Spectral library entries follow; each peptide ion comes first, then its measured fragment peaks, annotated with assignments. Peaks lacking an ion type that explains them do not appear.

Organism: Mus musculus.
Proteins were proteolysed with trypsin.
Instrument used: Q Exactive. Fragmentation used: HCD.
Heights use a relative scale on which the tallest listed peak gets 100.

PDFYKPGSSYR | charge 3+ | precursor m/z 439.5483
794.416;10 [y7],
666.319;100 [y6],
649.292;4 [y6-NH3],
569.269;24 [y5],
360.157;16 [b3],
213.087;32 [b2],
185.092;19 [a2],
175.119;18 [y1]
How sure: almost certain